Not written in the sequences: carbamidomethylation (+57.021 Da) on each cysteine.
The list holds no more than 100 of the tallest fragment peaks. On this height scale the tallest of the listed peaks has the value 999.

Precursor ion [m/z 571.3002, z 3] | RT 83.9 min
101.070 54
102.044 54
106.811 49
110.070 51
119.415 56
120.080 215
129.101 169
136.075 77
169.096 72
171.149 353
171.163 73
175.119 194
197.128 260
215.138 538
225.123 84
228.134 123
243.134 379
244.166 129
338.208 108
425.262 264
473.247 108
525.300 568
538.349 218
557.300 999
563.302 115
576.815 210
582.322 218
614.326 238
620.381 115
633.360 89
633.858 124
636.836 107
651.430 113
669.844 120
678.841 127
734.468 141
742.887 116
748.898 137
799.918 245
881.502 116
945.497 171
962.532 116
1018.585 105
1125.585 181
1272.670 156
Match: ELLENPAM(ox)M(ox)LLHLR [near certain, 99%]
Modified residues: oxidation on M8 and oxidation on M9; Monoisotopic mass: 1710.8797 Da; Intensity explained: 56%; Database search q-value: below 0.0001; Organism: Toxoplasma gondii; Stretches of unproven order: E1-L2, P6-A7, H12-L13
Interpreted peaks: y9++ (557.300), y9-CH4SO++ (525.300), a2 (215.138), b2 (243.134), y3 (425.262), y10++ (614.326), y10-CH4SO++ (582.322), y4 (538.349), y1 (175.119), y7 (945.497), y6-CH4SO (734.468), y11++ (678.841), y7-CH4SO (881.502), y5 (651.430), b3-H2O (338.208), b2-H2O (225.123), int(PA) (169.096), immonium H (110.070)

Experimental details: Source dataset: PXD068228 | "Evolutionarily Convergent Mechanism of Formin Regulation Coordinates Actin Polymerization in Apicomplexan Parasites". This one is from Toxoplasma gondii ME49. The sample: strain: ME49; extract: in-gel tryptic digest. Protein digestion was performed with trypsin. Spectra were acquired on Orbitrap Eclipse.